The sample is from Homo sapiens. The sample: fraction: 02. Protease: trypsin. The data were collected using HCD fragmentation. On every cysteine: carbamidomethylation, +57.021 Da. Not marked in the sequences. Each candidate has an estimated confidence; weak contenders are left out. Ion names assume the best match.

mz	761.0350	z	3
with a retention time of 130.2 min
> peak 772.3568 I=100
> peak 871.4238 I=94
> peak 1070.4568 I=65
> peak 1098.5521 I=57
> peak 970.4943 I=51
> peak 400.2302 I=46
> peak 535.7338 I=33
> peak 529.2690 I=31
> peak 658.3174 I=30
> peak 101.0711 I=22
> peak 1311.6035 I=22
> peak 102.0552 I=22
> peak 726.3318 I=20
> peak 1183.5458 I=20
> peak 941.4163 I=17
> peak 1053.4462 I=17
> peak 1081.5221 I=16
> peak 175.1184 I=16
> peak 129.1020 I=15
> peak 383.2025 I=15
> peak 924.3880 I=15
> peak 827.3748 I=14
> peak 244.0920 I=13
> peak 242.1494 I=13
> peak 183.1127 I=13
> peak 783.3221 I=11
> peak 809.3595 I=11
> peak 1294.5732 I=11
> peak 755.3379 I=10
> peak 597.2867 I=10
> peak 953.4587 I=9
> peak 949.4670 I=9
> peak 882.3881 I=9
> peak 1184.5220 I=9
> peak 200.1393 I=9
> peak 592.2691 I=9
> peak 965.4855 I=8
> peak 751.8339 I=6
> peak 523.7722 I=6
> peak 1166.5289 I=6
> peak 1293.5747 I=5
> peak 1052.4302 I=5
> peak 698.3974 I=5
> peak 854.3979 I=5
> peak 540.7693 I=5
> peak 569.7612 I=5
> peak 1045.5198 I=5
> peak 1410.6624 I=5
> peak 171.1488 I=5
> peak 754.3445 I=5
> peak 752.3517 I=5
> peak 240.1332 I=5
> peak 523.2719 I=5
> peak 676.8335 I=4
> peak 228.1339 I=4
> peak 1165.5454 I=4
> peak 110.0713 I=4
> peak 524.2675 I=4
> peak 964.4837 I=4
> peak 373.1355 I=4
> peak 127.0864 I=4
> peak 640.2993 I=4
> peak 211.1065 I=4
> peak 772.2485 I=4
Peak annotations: 101.07 (imm(Q)) | 102.06 (imm(E)) | 175.12 (y1+) | 183.11 (a2+) | 200.14 (QV-CO internal) | 211.11 (b2+) | 228.13 (QV internal) | 242.15 (IQ internal) | 244.09 (NE internal) | 373.14 (NEE internal) | 383.20 (y3-NH3+) | 400.23 (y3+) | 529.27 (y4+) | 535.73 (b9++) | 540.77 (y9-H2O++) | 592.27 (b10++) | 597.29 (b5+) | 640.30 (y5-H2O+) | 658.32 (y5+) | 726.33 (b6+) | 754.34 (y6-H2O+) | 755.34 (y6-NH3+) | 772.36 (y6+) | 809.36 (b7-H2O+) | 827.37 (b7+) | 854.40 (y7-NH3+) | 871.42 (y7+) | 924.39 (b8-NH3+) | 941.42 (b8+) | 953.46 (y8-NH3+) | 970.49 (y8+) | 1053.45 (b9-NH3+) | 1070.46 (b9+) | 1081.52 (y9-NH3+) | 1098.55 (y9+) | 1165.55 (b10-H2O+) | 1166.53 (b10-NH3+) | 1183.55 (b10+) | 1294.57 (b11-NH3+) | 1311.60 (b11+) | 1410.66 (b12+)
Putative peptide: [-17.0265]-QVEKEETNEIQVVNEEPQR [confident, 99%]
Chemical formula: C95H153N27O38
Calculated mass: 2280.0870 Da
Share of listed intensity explained: 86%
Backbone bonds with an ion: 14 of 18
Protein's organism: Homo sapiens
Observed mass: 2280.083 Da
Order not shown by the fragments: Q1-V2, E3-E5, P17-Q18